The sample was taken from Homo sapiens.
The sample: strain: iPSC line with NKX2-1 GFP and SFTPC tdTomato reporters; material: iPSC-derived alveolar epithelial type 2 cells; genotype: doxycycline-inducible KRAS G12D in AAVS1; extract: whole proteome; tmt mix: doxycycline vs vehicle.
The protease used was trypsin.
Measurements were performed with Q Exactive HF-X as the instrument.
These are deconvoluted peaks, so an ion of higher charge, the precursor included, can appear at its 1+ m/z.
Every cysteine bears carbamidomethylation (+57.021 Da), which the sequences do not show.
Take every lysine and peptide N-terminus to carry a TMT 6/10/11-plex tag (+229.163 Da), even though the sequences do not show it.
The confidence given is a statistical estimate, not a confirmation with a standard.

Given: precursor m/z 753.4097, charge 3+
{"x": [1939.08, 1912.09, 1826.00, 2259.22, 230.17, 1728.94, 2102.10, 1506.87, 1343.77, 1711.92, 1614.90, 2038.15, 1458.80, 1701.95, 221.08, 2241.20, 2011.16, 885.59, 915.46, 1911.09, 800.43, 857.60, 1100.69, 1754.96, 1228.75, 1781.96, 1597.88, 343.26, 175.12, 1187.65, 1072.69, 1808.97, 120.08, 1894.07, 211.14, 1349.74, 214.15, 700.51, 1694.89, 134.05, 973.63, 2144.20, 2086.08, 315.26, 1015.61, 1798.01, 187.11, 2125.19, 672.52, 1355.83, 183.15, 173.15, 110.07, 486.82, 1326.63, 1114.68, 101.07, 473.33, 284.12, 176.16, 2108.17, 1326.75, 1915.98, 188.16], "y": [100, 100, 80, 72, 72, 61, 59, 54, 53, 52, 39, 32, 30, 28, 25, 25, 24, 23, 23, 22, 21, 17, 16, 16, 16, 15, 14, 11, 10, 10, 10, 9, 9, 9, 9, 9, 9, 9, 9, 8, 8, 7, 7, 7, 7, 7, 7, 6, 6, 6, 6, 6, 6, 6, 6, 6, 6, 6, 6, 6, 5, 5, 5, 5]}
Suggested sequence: LKGQSQQDDRNPLVSD (99%)
Calculated monoisotopic mass: 2257.2068 Da; Precursor error: +0.2 ppm; Intensity explained: 60%; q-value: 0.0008; From protein: Kremen protein 1 (KREMEN1, Q96MU8); Residues: 458-473
Peak labels: [(101.07, "immonium Q"), (134.05, "y1"), (183.15, "int. PL-CO"), (187.11, "int. VS"), (211.14, "int. PL"), (221.08, "y2"), (230.17, "cleaved tag"), (315.26, "a1"), (343.26, "b1"), (486.82, "b5++"), (672.52, "a2"), (700.51, "b2"), (800.43, "y7"), (857.60, "a4"), (885.59, "b4"), (915.46, "y8"), (1072.69, "a6"), (1100.69, "b6"), (1228.75, "b7"), (1326.75, "b8-NH3"), (1343.77, "b8"), (1458.80, "b9"), (1597.88, "b10-NH3"), (1614.90, "b10"), (1711.92, "b11-NH3"), (1728.94, "b11"), (1798.01, "a12"), (1808.97, "b12-NH3"), (1826.00, "b12"), (1911.09, "a13"), (1915.98, "y15"), (1939.08, "b13"), (2038.15, "b14"), (2108.17, "b15-NH3"), (2125.19, "b15")]